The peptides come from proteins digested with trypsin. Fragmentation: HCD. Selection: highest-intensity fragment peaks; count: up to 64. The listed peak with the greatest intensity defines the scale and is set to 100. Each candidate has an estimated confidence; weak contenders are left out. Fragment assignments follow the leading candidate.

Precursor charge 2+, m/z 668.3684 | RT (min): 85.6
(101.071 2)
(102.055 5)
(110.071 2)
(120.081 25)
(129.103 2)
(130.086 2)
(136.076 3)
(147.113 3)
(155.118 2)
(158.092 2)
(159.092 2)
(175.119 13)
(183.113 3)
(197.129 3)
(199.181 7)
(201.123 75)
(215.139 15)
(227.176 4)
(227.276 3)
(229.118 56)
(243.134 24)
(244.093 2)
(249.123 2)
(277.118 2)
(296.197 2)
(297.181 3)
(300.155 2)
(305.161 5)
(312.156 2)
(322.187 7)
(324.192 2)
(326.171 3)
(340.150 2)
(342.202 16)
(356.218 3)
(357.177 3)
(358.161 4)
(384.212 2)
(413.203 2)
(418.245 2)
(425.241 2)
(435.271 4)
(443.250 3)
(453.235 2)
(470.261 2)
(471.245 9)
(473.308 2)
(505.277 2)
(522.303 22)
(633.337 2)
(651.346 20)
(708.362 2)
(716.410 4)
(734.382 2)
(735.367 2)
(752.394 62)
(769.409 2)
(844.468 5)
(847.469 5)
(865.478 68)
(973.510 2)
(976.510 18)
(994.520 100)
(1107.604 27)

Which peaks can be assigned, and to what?
* 175.119 = y1 +R
* 322.187 = y2 +F
* 435.271 = y3 +L
* 522.303 = y4 +S
* 651.346 = y5 +E
* 752.394 = y6 +T
* 865.478 = y7 +L
* 994.520 = y8 +E
* 1107.604 = y9 +I
* 229.118 = b2 +DL
* 342.202 = b3 +I
* 471.245 = b4 +E
* 158.092 = y1-NH3
* 305.161 = y2-NH3
* 418.245 = y3-NH3
* 505.277 = y4-NH3
* 633.337 = y5-H2O
* 734.382 = y6-H2O
* 735.367 = y6-NH3
* 847.469 = y7-H2O
* 976.510 = y8-H2O
* 324.192 = b3-H2O
* 453.235 = b4-H2O
* 201.123 = a2
* 443.250 = a4
* 197.129 = internal LT-H2O
* 199.181 = internal LI-CO
* 215.139 = internal LT
* 227.176 = internal LI
* 243.134 = internal IE
* 356.218 = internal LIE
* 102.055 = imm(E)
* 120.081 = imm(F)

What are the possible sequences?
DLIELTESLFR
ID confidence: very likely, 90%
Runners-up: none found